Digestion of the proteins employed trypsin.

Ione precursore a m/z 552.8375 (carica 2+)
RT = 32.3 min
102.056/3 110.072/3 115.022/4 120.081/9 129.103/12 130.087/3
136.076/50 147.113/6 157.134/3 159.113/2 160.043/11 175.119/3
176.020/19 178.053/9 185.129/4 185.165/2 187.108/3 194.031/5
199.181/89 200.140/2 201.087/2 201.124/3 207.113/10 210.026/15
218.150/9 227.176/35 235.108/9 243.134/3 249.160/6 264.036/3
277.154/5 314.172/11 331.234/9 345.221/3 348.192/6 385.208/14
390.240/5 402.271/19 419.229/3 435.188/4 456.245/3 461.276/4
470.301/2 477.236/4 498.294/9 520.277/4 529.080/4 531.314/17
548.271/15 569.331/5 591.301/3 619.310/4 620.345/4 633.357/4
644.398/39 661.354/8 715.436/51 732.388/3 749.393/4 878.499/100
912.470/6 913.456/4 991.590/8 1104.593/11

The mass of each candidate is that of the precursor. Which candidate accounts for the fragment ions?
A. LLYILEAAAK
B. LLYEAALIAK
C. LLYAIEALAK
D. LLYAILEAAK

Answer C: LLYAIEALAK. Matches (b and y ions) = 7 for A, 9 for B, 12 for C and 10 for D.

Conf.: secure
Assignments:
mz,ion
147.113,y1+
218.150,y2+
331.234,y3+
402.271,y4+
531.314,y5+
644.398,y6+
715.436,y7+
878.499,y8+
991.590,y9+
227.176,b2+
390.240,b3+
461.276,b4+
129.103,y1-H2O+
130.087,y1-NH3+
200.140,y2-H2O+
201.124,y2-NH3+
199.181,a2+
157.134,int AI-CO
185.129,int AI
201.087,int EA
207.113,int YA-CO
235.108,int YA
243.134,int IE
249.160,int LY-CO
277.154,int LY
314.172,int AIE
348.192,int LYA
385.208,int AIEA
477.236,int YAIE
102.056,immonium E
136.076,immonium Y